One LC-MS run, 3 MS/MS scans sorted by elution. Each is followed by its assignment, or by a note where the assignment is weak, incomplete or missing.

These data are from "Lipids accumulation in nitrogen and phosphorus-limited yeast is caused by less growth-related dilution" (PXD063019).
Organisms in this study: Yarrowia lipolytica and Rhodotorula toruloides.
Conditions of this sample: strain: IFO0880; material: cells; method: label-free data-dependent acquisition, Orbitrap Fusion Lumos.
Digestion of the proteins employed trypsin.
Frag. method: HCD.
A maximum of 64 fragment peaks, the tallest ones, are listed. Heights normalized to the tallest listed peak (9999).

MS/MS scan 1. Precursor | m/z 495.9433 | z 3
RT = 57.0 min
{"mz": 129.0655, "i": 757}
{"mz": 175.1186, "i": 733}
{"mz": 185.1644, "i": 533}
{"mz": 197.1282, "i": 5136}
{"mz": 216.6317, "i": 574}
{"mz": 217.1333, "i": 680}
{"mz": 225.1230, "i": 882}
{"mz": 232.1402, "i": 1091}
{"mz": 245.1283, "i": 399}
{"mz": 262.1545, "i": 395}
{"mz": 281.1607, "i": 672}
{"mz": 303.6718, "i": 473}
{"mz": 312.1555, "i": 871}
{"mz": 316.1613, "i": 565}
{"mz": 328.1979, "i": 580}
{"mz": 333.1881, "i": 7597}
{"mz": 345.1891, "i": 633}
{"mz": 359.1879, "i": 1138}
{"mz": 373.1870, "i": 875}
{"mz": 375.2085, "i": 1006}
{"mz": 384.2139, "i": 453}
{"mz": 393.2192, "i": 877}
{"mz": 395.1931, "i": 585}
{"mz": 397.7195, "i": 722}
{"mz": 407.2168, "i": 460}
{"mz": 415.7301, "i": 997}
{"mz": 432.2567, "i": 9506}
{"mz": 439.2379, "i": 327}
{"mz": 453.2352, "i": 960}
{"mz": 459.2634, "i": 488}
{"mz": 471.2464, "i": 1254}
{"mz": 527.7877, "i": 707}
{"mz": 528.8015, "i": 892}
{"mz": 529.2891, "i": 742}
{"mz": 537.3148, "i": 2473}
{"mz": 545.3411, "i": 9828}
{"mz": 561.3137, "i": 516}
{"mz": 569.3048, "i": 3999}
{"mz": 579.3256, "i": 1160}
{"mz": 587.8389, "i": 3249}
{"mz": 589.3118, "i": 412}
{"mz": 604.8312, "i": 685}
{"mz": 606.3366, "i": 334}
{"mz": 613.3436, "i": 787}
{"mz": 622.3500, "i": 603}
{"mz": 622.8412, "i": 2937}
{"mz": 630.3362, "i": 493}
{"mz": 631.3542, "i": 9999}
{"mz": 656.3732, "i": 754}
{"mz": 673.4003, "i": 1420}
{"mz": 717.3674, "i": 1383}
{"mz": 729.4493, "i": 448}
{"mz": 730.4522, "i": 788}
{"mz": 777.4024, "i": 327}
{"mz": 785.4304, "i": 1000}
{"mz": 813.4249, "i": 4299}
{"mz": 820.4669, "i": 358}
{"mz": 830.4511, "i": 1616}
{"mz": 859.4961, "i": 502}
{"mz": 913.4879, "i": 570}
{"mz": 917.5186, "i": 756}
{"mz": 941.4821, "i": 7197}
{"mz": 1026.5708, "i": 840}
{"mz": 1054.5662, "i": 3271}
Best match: [-18.0106]-EISTRPFQLVTGR
Confidence: 75%
Other candidates: n/a
Matched peaks:
{"mz": 129.0655, "i": 757} <unassigned>
{"mz": 175.1186, "i": 733} <y1>
{"mz": 185.1644, "i": 533} <unassigned>
{"mz": 197.1282, "i": 5136} <a2>
{"mz": 216.6317, "i": 574} <y4^2+>
{"mz": 217.1333, "i": 680} <internal PF-CO>
{"mz": 225.1230, "i": 882} <b2>
{"mz": 232.1402, "i": 1091} <y2>
{"mz": 245.1283, "i": 399} <internal PF>
{"mz": 262.1545, "i": 395} <unassigned>
{"mz": 281.1607, "i": 672} <unassigned>
{"mz": 303.6718, "i": 473} <unassigned>
{"mz": 312.1555, "i": 871} <b3>
{"mz": 316.1613, "i": 565} <y3-NH3>
{"mz": 328.1979, "i": 580} <y6-H2O^2+>
{"mz": 333.1881, "i": 7597} <y3>
{"mz": 345.1891, "i": 633} <internal STR>
{"mz": 359.1879, "i": 1138} <unassigned>
{"mz": 373.1870, "i": 875} <internal PFQ>
{"mz": 375.2085, "i": 1006} <unassigned>
{"mz": 384.2139, "i": 453} <unassigned>
{"mz": 393.2192, "i": 877} <unassigned>
{"mz": 395.1931, "i": 585} <b4-H2O>
{"mz": 397.7195, "i": 722} <unassigned>
{"mz": 407.2168, "i": 460} <b7^2+>
{"mz": 415.7301, "i": 997} <unassigned>
{"mz": 432.2567, "i": 9506} <y4>
{"mz": 439.2379, "i": 327} <unassigned>
{"mz": 453.2352, "i": 960} <unassigned>
{"mz": 459.2634, "i": 488} <y8^2+>
{"mz": 471.2464, "i": 1254} <b8^2+>
{"mz": 527.7877, "i": 707} <b9^2+>
{"mz": 528.8015, "i": 892} <y9-NH3^2+>
{"mz": 529.2891, "i": 742} <internal RPFQ>
{"mz": 537.3148, "i": 2473} <y9^2+>
{"mz": 545.3411, "i": 9828} <y5>
{"mz": 561.3137, "i": 516} <unassigned>
{"mz": 569.3048, "i": 3999} <b5>
{"mz": 579.3256, "i": 1160} <y10-NH3^2+>
{"mz": 587.8389, "i": 3249} <y10^2+>
{"mz": 589.3118, "i": 412} <unassigned>
{"mz": 604.8312, "i": 685} <unassigned>
{"mz": 606.3366, "i": 334} <unassigned>
{"mz": 613.3436, "i": 787} <unassigned>
{"mz": 622.3500, "i": 603} <y11-H2O^2+>
{"mz": 622.8412, "i": 2937} <y11-NH3^2+>
{"mz": 630.3362, "i": 493} <unassigned>
{"mz": 631.3542, "i": 9999} <y11^2+>
{"mz": 656.3732, "i": 754} <y6-NH3>
{"mz": 673.4003, "i": 1420} <y6>
{"mz": 717.3674, "i": 1383} <unassigned>
{"mz": 729.4493, "i": 448} <unassigned>
{"mz": 730.4522, "i": 788} <unassigned>
{"mz": 777.4024, "i": 327} <unassigned>
{"mz": 785.4304, "i": 1000} <a7>
{"mz": 813.4249, "i": 4299} <b7>
{"mz": 820.4669, "i": 358} <y7>
{"mz": 830.4511, "i": 1616} <unassigned>
{"mz": 859.4961, "i": 502} <unassigned>
{"mz": 913.4879, "i": 570} <a8>
{"mz": 917.5186, "i": 756} <y8>
{"mz": 941.4821, "i": 7197} <b8>
{"mz": 1026.5708, "i": 840} <a9>
{"mz": 1054.5662, "i": 3271} <b9>

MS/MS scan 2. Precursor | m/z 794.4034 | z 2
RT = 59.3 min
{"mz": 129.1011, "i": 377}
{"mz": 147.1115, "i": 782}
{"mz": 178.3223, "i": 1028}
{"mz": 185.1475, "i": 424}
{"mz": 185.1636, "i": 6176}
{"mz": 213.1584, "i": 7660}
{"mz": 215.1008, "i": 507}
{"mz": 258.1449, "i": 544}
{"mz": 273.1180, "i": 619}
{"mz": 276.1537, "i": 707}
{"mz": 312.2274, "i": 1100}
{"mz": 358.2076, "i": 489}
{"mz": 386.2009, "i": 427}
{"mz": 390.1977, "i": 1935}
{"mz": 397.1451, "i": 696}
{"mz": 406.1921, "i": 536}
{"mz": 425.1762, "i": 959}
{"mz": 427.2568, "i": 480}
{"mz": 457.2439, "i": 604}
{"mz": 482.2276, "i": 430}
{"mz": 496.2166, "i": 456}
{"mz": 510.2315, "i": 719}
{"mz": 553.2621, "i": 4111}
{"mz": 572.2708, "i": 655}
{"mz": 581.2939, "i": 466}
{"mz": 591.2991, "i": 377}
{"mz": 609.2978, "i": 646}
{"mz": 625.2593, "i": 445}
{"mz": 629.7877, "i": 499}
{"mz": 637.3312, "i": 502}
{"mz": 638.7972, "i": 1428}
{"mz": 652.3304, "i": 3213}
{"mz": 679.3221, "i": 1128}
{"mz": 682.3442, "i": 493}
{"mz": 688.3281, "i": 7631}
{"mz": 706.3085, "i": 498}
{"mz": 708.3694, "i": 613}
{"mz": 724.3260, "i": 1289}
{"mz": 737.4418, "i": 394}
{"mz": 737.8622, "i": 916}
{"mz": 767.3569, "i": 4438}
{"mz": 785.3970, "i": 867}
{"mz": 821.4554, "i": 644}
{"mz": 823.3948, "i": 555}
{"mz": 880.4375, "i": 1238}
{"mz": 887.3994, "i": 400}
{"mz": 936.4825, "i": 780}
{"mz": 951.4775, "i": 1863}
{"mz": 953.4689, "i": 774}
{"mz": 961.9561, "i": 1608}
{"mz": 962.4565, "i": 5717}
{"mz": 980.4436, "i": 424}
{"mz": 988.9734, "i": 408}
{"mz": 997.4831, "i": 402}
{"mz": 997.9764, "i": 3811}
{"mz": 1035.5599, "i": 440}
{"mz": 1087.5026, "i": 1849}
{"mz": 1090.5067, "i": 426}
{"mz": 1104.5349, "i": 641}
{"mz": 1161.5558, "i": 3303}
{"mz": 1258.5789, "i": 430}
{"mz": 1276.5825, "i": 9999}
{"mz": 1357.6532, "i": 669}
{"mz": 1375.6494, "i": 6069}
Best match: LVVDGH[+15.9949]AIDVYNEK
Confidence: 90%
Other candidates: n/a
Matched peaks:
{"mz": 129.1011, "i": 377} <y1-H2O>
{"mz": 147.1115, "i": 782} <y1>
{"mz": 178.3223, "i": 1028} <unassigned>
{"mz": 185.1475, "i": 424} <unassigned>
{"mz": 185.1636, "i": 6176} <a2>
{"mz": 213.1584, "i": 7660} <b2>
{"mz": 215.1008, "i": 507} <internal VD>
{"mz": 258.1449, "i": 544} <y2-H2O>
{"mz": 273.1180, "i": 619} <unassigned>
{"mz": 276.1537, "i": 707} <y2>
{"mz": 312.2274, "i": 1100} <b3>
{"mz": 358.2076, "i": 489} <unassigned>
{"mz": 386.2009, "i": 427} <unassigned>
{"mz": 390.1977, "i": 1935} <y3>
{"mz": 397.1451, "i": 696} <internal DGH[+15.9949]A>
{"mz": 406.1921, "i": 536} <unassigned>
{"mz": 425.1762, "i": 959} <internal VDGH[+15.9949]>
{"mz": 427.2568, "i": 480} <b4>
{"mz": 457.2439, "i": 604} <unassigned>
{"mz": 482.2276, "i": 430} <unassigned>
{"mz": 496.2166, "i": 456} <unassigned>
{"mz": 510.2315, "i": 719} <unassigned>
{"mz": 553.2621, "i": 4111} <y4>
{"mz": 572.2708, "i": 655} <y10-H2O^2+>
{"mz": 581.2939, "i": 466} <unassigned>
{"mz": 591.2991, "i": 377} <unassigned>
{"mz": 609.2978, "i": 646} <unassigned>
{"mz": 625.2593, "i": 445} <unassigned>
{"mz": 629.7877, "i": 499} <y11-H2O^2+>
{"mz": 637.3312, "i": 502} <b6>
{"mz": 638.7972, "i": 1428} <y11^2+>
{"mz": 652.3304, "i": 3213} <y5>
{"mz": 679.3221, "i": 1128} <y12-H2O^2+>
{"mz": 682.3442, "i": 493} <unassigned>
{"mz": 688.3281, "i": 7631} <y12^2+>
{"mz": 706.3085, "i": 498} <unassigned>
{"mz": 708.3694, "i": 613} <b7>
{"mz": 724.3260, "i": 1289} <unassigned>
{"mz": 737.4418, "i": 394} <unassigned>
{"mz": 737.8622, "i": 916} <y13^2+>
{"mz": 767.3569, "i": 4438} <y6>
{"mz": 785.3970, "i": 867} <p-H2O^2+>
{"mz": 821.4554, "i": 644} <b8>
{"mz": 823.3948, "i": 555} <unassigned>
{"mz": 880.4375, "i": 1238} <y7>
{"mz": 887.3994, "i": 400} <unassigned>
{"mz": 936.4825, "i": 780} <b9>
{"mz": 951.4775, "i": 1863} <y8>
{"mz": 953.4689, "i": 774} <unassigned>
{"mz": 961.9561, "i": 1608} <unassigned>
{"mz": 962.4565, "i": 5717} <unassigned>
{"mz": 980.4436, "i": 424} <unassigned>
{"mz": 988.9734, "i": 408} <unassigned>
{"mz": 997.4831, "i": 402} <unassigned>
{"mz": 997.9764, "i": 3811} <unassigned>
{"mz": 1035.5599, "i": 440} <b10>
{"mz": 1087.5026, "i": 1849} <y9-NH3>
{"mz": 1090.5067, "i": 426} <unassigned>
{"mz": 1104.5349, "i": 641} <y9>
{"mz": 1161.5558, "i": 3303} <y10>
{"mz": 1258.5789, "i": 430} <y11-H2O>
{"mz": 1276.5825, "i": 9999} <y11>
{"mz": 1357.6532, "i": 669} <y12-H2O>
{"mz": 1375.6494, "i": 6069} <y12>

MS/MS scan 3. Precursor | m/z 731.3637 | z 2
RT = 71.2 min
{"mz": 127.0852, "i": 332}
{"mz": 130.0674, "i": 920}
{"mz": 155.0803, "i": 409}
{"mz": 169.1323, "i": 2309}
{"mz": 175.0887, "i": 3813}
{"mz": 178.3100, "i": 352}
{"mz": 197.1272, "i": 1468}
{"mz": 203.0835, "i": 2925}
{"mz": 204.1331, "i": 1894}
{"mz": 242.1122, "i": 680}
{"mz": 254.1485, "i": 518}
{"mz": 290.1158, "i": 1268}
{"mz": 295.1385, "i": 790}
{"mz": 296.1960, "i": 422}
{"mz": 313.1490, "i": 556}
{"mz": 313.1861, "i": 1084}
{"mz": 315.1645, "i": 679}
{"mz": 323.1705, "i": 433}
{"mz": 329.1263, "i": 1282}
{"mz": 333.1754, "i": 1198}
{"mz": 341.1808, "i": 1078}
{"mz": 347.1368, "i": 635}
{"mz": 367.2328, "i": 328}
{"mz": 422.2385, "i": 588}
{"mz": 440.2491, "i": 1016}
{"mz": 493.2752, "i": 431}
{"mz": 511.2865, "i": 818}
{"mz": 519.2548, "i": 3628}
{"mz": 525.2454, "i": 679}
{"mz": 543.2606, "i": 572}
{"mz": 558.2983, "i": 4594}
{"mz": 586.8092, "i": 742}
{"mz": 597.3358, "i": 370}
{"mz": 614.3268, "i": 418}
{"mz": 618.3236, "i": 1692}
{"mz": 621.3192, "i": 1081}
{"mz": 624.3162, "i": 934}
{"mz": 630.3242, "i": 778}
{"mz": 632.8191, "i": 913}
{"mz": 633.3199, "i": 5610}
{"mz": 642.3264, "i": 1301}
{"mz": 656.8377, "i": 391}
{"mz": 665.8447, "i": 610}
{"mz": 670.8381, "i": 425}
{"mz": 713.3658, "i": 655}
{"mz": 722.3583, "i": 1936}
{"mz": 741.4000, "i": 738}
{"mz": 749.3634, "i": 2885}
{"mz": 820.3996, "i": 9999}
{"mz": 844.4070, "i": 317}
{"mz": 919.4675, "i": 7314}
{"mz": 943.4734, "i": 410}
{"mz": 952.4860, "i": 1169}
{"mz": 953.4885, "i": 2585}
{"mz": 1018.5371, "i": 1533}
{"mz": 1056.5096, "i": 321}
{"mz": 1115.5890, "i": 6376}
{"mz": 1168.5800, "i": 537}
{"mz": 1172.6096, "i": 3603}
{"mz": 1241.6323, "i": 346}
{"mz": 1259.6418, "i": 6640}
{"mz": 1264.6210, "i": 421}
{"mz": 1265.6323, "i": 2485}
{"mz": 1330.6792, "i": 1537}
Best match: MASGPVVAMVWEGK
Confidence: 99%
Other candidates: n/a
Matched peaks:
{"mz": 127.0852, "i": 332} <internal GP-CO>
{"mz": 130.0674, "i": 920} <unassigned>
{"mz": 155.0803, "i": 409} <internal GP>
{"mz": 169.1323, "i": 2309} <internal PV-CO>
{"mz": 175.0887, "i": 3813} <a2>
{"mz": 178.3100, "i": 352} <unassigned>
{"mz": 197.1272, "i": 1468} <internal PV>
{"mz": 203.0835, "i": 2925} <b2>
{"mz": 204.1331, "i": 1894} <y2>
{"mz": 242.1122, "i": 680} <internal SGP>
{"mz": 254.1485, "i": 518} <internal GPV>
{"mz": 290.1158, "i": 1268} <b3>
{"mz": 295.1385, "i": 790} <unassigned>
{"mz": 296.1960, "i": 422} <internal PVV>
{"mz": 313.1490, "i": 556} <internal ASGP>
{"mz": 313.1861, "i": 1084} <unassigned>
{"mz": 315.1645, "i": 679} <y3-H2O>
{"mz": 323.1705, "i": 433} <unassigned>
{"mz": 329.1263, "i": 1282} <b4-H2O>
{"mz": 333.1754, "i": 1198} <y3>
{"mz": 341.1808, "i": 1078} <internal SGPV>
{"mz": 347.1368, "i": 635} <b4>
{"mz": 367.2328, "i": 328} <internal PVVA>
{"mz": 422.2385, "i": 588} <unassigned>
{"mz": 440.2491, "i": 1016} <unassigned>
{"mz": 493.2752, "i": 431} <unassigned>
{"mz": 511.2865, "i": 818} <unassigned>
{"mz": 519.2548, "i": 3628} <y4>
{"mz": 525.2454, "i": 679} <b6-H2O>
{"mz": 543.2606, "i": 572} <b6>
{"mz": 558.2983, "i": 4594} <y10^2+>
{"mz": 586.8092, "i": 742} <y11^2+>
{"mz": 597.3358, "i": 370} <unassigned>
{"mz": 614.3268, "i": 418} <unassigned>
{"mz": 618.3236, "i": 1692} <y5>
{"mz": 621.3192, "i": 1081} <y12-H2O^2+>
{"mz": 624.3162, "i": 934} <b7-H2O>
{"mz": 630.3242, "i": 778} <y12^2+>
{"mz": 632.8191, "i": 913} <unassigned>
{"mz": 633.3199, "i": 5610} <unassigned>
{"mz": 642.3264, "i": 1301} <b7>
{"mz": 656.8377, "i": 391} <y13-H2O^2+>
{"mz": 665.8447, "i": 610} <y13^2+>
{"mz": 670.8381, "i": 425} <unassigned>
{"mz": 713.3658, "i": 655} <b8>
{"mz": 722.3583, "i": 1936} <p-H2O^2+>
{"mz": 741.4000, "i": 738} <unassigned>
{"mz": 749.3634, "i": 2885} <y6>
{"mz": 820.3996, "i": 9999} <y7>
{"mz": 844.4070, "i": 317} <b9>
{"mz": 919.4675, "i": 7314} <y8>
{"mz": 943.4734, "i": 410} <b10>
{"mz": 952.4860, "i": 1169} <unassigned>
{"mz": 953.4885, "i": 2585} <unassigned>
{"mz": 1018.5371, "i": 1533} <y9>
{"mz": 1056.5096, "i": 321} <unassigned>
{"mz": 1115.5890, "i": 6376} <y10>
{"mz": 1168.5800, "i": 537} <unassigned>
{"mz": 1172.6096, "i": 3603} <y11>
{"mz": 1241.6323, "i": 346} <y12-H2O>
{"mz": 1259.6418, "i": 6640} <y12>
{"mz": 1264.6210, "i": 421} <unassigned>
{"mz": 1265.6323, "i": 2485} <unassigned>
{"mz": 1330.6792, "i": 1537} <y13>